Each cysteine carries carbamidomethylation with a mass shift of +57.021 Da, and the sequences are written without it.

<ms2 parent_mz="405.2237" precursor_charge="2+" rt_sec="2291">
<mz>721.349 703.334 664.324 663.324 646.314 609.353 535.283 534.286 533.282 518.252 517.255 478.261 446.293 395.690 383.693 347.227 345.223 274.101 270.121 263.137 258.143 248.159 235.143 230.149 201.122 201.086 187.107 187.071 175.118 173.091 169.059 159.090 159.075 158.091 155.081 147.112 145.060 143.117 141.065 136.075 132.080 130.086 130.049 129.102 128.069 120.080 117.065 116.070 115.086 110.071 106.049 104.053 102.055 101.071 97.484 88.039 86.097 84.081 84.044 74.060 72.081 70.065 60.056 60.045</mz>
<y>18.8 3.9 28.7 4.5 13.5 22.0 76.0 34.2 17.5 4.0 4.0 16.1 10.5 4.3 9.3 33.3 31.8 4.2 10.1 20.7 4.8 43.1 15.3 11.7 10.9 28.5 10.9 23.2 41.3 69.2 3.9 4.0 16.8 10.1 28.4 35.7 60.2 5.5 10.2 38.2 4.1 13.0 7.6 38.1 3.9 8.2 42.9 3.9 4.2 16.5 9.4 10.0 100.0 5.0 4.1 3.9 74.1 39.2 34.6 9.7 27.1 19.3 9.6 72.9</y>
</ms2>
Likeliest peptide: AEYVVTK (confidence 99%)
Mods: none; Error: -0.3 ppm; Explained intensity: 40%; Cleavages seen: 5 of 6; Taxon: Mus musculus; Order not fixed by the main ion series: A1-E2
Matched peaks: 72.08: imm. V; 74.06: imm. T; 84.04: imm. E-H2O; 84.08: imm. K-NH3; 102.06: imm. E; 129.10: y1-H2O; 130.09: y1-NH3; 136.08: imm. Y; 147.11: y1; 173.09: a2; 201.09: b2; 230.15: y2-H2O; 248.16: y2; 347.23: y3; 446.29: y4; 609.35: y5; 663.32: b6

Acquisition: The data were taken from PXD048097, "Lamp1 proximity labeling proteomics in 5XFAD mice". The sample was sourced from Mus musculus. Digestion: trypsin. Acquisition: HCD on Q Exactive.